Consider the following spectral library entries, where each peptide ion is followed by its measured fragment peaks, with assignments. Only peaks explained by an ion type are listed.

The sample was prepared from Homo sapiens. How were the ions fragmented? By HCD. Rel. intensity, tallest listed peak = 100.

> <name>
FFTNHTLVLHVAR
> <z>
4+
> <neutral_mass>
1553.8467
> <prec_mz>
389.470
Product m/z|Abund|Ion
908.58|4|y8
807.52|6|y7
694.44|9|y6
595.37|14|y5
514.31|5|y9-H2O++
482.29|26|y4
465.26|2|y4-NH3
451.27|1|int. HTLV
353.16|2|int. TNH
350.22|3|int. VLH
349.21|2|y9+++
347.72|1|y6++
345.23|28|y3
335.15|2|int. TNH-H2O
328.20|1|y3-NH3
298.19|4|y5++
267.15|12|a2
252.11|4|int. NH
251.15|4|int. LH
249.12|2|int. FT
246.16|11|y2
241.65|15|y4++
239.11|3|int. HT
237.14|5|int. HV
229.13|2|y2-NH3
221.13|3|int. FT-CO
215.14|3|int. TL
209.14|4|int. HV-CO
187.14|5|int. TL-CO
175.12|14|y1
158.09|2|y1-NH3
120.08|100|immonium F
110.07|28|immonium H
Estimated probability: 0.99

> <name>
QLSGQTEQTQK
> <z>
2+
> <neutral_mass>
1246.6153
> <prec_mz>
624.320
Product m/z|Abund|Ion
1006.48|100|y9
988.47|6|y9-H2O
919.45|23|y8
902.43|6|y8-NH3
854.40|7|b8-H2O
845.40|8|y7-NH3
734.37|49|y6
633.32|25|y5
615.31|81|b6
504.28|16|y4
487.25|8|y4-NH3
486.27|5|y4-H2O
451.22|5|y8-H2O++
422.71|7|y7-H2O++
376.22|30|y3
369.18|5|b4-NH3
312.16|8|b3-NH3
275.17|7|y2
273.12|14|int. SGQ
258.15|7|y2-NH3
242.15|16|b2
225.12|17|b2-NH3
224.14|21|b2-H2O
214.16|59|a2
147.11|23|y1
130.09|5|y1-NH3
129.10|17|y1-H2O
101.07|25|a1
Estimated probability: 0.90

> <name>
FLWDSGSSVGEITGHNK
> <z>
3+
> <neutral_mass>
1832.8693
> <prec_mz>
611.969
Product m/z|Abund|Ion
1387.65|8|y14
1272.62|11|y13
1185.59|8|y12
1128.57|8|y11
1041.53|17|y10
954.51|11|y9
855.43|61|y8
838.41|2|y8-NH3
837.42|6|y8-H2O
798.41|8|y7
787.37|7|b15++
778.85|5|y15-NH3++
694.33|7|y14++
669.37|15|y6
636.81|10|y13++
556.28|32|y5
455.24|15|y4
398.22|7|y3
389.15|3|int. WDS
302.11|9|int. WD
261.16|21|b2
233.17|74|a2
203.07|2|int. DS
187.07|3|int. GE
159.09|57|immonium W
147.11|6|y1
130.09|5|y1-NH3
129.10|8|y1-H2O
120.08|100|immonium F
110.07|11|immonium H
102.06|6|immonium E
Estimated probability: 0.90

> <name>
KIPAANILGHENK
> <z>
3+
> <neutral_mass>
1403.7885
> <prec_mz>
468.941
Product m/z|Abund|Ion
1066.56|24|y10
995.53|28|y9
924.49|14|y8
810.45|13|y7
708.43|13|b7
697.36|51|y6
638.85|13|y12++
595.35|18|b6
584.28|57|y5
582.31|100|y11++
578.33|27|b6-NH3
573.80|23|y11-NH3++
567.36|31|a6
498.27|16|y9++
467.26|16|int. PAANI
390.20|14|y3
388.54|13|y11+++
354.18|30|int. PAAN
261.16|16|y2
242.19|13|b2
240.13|7|int. PAA
Estimated probability: 0.99

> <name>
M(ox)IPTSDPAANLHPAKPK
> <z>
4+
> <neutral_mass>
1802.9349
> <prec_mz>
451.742
Product m/z|Abund|Ion
975.57|12|y9
677.41|24|y6
673.37|14|y13++
661.29|21|b6
604.32|31|int. PAANLH
597.29|9|b6-CH4SO
572.34|75|y11++
540.35|100|y5
528.25|10|b5-H2O
523.81|41|y10++
515.28|8|y15+++
488.29|52|y9++
467.26|20|int. PAANL
436.23|12|int. ANLH
401.17|100|int. PTSD
381.89|66|y11+++
372.26|10|y3
354.18|13|int. PAAN
297.19|17|int. PAK
270.68|13|y5++
261.13|32|b2
244.17|44|y2
233.13|72|a2
226.15|19|y2-H2O
199.11|13|int. PT
Estimated probability: 0.99